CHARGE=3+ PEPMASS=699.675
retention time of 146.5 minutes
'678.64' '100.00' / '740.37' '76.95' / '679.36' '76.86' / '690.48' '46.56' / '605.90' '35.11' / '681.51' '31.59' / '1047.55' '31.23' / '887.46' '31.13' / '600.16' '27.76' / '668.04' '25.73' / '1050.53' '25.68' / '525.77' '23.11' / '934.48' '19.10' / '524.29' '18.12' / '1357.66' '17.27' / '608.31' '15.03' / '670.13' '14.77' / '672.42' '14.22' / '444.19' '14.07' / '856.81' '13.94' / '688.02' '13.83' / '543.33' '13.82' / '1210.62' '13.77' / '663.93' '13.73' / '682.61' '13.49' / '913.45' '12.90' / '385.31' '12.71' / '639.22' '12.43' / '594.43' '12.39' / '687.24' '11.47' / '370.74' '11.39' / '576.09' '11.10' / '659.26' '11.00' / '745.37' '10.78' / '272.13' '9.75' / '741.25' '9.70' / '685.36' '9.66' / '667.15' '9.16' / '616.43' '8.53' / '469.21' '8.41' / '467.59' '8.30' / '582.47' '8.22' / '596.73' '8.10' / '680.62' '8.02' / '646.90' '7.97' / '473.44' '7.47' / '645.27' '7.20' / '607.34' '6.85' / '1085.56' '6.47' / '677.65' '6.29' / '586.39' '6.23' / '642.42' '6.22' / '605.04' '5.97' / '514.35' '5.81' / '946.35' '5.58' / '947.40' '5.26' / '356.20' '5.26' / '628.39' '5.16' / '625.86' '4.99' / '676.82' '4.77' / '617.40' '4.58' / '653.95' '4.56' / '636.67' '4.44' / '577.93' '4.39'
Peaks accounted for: 272.13 y2 +PR | 385.31 y3 +L | 514.35 y4 +E | 740.37 y6 +PE | 370.74 y6²⁺ | 887.46 y7 +M(+15.99) | 444.19 y7²⁺ | 1050.53 y8 +Y | 525.77 y8²⁺ | 582.47 y9²⁺ +L | 639.22 y11²⁺ +GG | 745.37 y13²⁺ +PD | 608.31 b4 | 934.48 b8 | 1047.55 b9 +L | 524.29 b9²⁺ | 1210.62 b10 +Y | 605.90 b10²⁺ | 1357.66 b11 +M(+15.99) | 679.36 b11²⁺ | 856.81 b14²⁺ +PEE | 913.45 b15²⁺ +L | 688.02 y12-H2O²⁺ | 356.20 b2-H2O | 741.25 y6 iso1
Top hit: (+229.16)-SGYAPDGGLYM(+15.99)PEELPR (0.99)
Modifications: a TMT 6/10/11-plex tag on the N-terminus and oxidation on M11
Chemical formula: C90[13C]4H142N21[15N]O30S
Matched intensity: 51%
Backbone bonds with an ion: 9 of 16
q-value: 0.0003
Source protein: Threonine synthase-like 2 (Thnsl2, Q5M7T9)
Taxon: Rattus norvegicus
Neutral mass: 2096.003 Da
Specificity: one end was not made by the enzyme

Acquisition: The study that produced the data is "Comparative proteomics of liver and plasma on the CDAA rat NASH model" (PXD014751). Organism: Rattus norvegicus. Recorded for this sample: strain: Han Wistar (RjHan:WI); time: 12 weeks on diet; diet: CDAA and CSAA animals mixed in one TMT plex. Digestion was done with trypsin. The instrument was Orbitrap Fusion Lumos, and the fragmentation method was CID. Fragment tolerance: 0.5 m/z.